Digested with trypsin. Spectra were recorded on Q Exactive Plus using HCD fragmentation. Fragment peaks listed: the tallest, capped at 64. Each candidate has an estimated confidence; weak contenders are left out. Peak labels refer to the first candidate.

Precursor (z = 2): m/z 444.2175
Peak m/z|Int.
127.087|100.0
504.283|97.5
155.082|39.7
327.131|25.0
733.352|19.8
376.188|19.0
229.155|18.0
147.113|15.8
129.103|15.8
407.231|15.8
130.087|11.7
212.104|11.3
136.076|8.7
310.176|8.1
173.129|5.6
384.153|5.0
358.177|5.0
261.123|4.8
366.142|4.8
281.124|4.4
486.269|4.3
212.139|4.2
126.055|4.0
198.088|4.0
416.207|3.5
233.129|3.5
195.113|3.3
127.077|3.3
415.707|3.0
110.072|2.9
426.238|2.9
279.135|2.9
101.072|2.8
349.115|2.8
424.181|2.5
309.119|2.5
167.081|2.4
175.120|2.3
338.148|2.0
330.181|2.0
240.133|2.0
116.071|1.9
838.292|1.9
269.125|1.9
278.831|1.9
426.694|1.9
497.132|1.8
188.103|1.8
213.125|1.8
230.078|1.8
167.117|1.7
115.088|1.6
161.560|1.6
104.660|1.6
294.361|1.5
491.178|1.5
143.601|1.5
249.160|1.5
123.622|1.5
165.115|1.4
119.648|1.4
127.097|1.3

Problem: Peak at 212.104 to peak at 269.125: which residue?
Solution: The gap is 57.021, which matches glycine (G), residue mass 57.021.

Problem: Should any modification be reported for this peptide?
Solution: No, there is none to report.

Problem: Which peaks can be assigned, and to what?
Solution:
147.113  y1
310.176  y2
407.231  y3
504.283  y4
733.352  y7
415.707  y8^2
155.082  b2
212.104  b3
269.125  b4
384.153  b5
129.103  y1-18
130.087  y1-17
486.269  y4-18
358.177  y7-18^2
366.142  b5-18
127.087  a2
167.117  internal PP-28
195.113  internal PP
230.078  internal GGD
233.129  internal PY-28
261.123  internal PY
327.131  internal PGGD
424.181  internal PGGDP
136.076  immonium Y

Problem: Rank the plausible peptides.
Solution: GPGGDPPYK
P(correct): 0.99
Lower-ranked matches: nothing close

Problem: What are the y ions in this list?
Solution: y1, y2, y3, y4, y7 and y8.

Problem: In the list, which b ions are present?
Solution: b2, b3, b4 and b5.

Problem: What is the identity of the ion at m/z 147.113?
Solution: m/z 147.113 represents y1, namely the last residue (K), charge 1+.

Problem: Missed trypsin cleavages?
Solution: No missed cleavages.